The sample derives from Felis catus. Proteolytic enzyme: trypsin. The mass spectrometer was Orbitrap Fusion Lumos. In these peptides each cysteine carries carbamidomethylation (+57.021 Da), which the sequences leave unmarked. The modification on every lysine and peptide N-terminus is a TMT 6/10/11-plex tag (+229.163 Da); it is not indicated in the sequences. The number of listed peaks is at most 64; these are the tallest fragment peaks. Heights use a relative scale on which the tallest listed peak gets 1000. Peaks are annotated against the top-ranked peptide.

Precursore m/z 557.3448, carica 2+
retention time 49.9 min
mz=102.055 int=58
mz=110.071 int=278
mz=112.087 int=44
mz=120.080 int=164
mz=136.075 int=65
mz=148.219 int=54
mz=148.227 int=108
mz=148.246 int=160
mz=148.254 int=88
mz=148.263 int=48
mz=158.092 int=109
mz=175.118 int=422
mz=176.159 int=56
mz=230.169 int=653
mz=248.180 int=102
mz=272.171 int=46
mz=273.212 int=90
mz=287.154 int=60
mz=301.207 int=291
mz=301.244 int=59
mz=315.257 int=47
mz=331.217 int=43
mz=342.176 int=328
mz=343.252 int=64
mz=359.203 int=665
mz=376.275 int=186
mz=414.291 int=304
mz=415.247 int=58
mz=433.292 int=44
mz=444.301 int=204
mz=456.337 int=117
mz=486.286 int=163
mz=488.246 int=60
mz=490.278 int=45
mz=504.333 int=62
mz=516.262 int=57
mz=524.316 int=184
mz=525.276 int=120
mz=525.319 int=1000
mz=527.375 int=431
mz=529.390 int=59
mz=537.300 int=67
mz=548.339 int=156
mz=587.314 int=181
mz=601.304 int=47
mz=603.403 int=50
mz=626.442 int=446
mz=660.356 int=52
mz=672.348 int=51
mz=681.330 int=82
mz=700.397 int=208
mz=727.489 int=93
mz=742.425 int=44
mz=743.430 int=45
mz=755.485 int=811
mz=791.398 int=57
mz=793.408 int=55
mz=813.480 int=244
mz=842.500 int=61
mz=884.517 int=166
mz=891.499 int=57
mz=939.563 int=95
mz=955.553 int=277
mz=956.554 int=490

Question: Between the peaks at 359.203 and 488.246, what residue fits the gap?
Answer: The gap amounts to 129.043; the matching residue is glutamate (E) at residue mass 129.043.

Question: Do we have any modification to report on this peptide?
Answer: No reportable modification.

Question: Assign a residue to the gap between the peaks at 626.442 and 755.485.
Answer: The separation is 129.043, consistent with glutamate (E) at residue mass 129.043.

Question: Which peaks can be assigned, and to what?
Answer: 102.055 Imm-E | 112.087 Imm-R-NH3 | 158.092 y1-NH3 | 175.118 y1 | 230.169 tag ion | 273.212 a1 | 301.207 b1 | 342.176 y3-NH3 | 359.203 y3 | 414.291 b2 | 488.246 y4 | 527.375 b3 | 548.339 p-H2O 2+ | 587.314 y5 | 626.442 b4 | 700.397 y6 | 727.489 a5 | 755.485 b5 | 813.480 y7 | 939.563 b7

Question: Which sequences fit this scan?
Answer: {"ALIVEPSR": "99%"}